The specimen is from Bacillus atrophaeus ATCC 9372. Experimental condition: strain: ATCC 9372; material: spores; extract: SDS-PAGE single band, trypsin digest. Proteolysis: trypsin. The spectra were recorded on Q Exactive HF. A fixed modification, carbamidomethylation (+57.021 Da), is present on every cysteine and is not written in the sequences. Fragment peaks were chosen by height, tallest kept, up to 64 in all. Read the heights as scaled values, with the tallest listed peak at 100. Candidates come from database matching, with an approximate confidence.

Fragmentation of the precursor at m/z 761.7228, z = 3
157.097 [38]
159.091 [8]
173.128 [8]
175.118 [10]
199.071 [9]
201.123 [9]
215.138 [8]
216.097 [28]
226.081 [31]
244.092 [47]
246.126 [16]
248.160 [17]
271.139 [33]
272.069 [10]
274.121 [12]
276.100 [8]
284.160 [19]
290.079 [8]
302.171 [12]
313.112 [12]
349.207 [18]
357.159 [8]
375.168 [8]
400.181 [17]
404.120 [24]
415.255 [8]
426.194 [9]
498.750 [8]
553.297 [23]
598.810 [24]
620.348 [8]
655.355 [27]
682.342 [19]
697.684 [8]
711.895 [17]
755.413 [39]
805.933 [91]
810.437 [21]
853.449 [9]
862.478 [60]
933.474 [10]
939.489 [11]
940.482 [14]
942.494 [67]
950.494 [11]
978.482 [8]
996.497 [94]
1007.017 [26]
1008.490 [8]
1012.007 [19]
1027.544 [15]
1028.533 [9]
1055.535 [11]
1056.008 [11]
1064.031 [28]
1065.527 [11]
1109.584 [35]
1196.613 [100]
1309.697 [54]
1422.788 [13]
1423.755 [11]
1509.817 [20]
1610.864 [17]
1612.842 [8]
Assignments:
1196.613 → y(11)
996.497 → y(9)
805.933 → y(15) 2+
942.494 → y(17) 2+
862.478 → y(16) 2+
1309.697 → y(12)
244.092 → int. NE
755.413 → y(14) 2+
157.097 → b(2)
1109.584 → y(10)
271.139 → b(3)
226.081 → int. NE-H2O
216.097 → int. NE-CO
1064.031 → y(19) 2+
655.355 → y(12) 2+
1007.017 → y(18) 2+
404.120 → int. NEC
598.810 → y(11) 2+
553.297 → y(5)
810.437 → y(7)
1509.817 → y(14)
682.342 → y(6)
284.160 → int. LTS-H2O
349.207 → y(3)
711.895 → y(13) 2+
248.160 → y(2)
400.181 → b(4)
1610.864 → y(15)
246.126 → int. CL-CO
1422.788 → y(13)
274.121 → int. CL
302.171 → int. LTS
272.069 → int. EC-H2O
201.123 → int. SL
375.168 → int. CLT
215.138 → int. LT
357.159 → int. CLT-H2O
978.482 → y(9)-H2O
498.750 → y(9) 2+
173.128 → int. SL-CO
415.255 → int. LTSL
290.079 → int. EC
Matches:
* GVNECLTSLLSLGEKEGFTTK: 99%
Modified residues: only the fixed ones
Calculated mass: 2282.1464 Da
Explained intensity: 84%
Protein: Dipeptidase PepV (BATR1942_12795, A0ABN3ZEQ4)
Position in protein: 42-62
Taxon: Bacillus atrophaeus
Measured neutral mass: 2282.147 Da
Order not shown by the fragments: G1-V2, G13-E14, G17-F18, T20-K21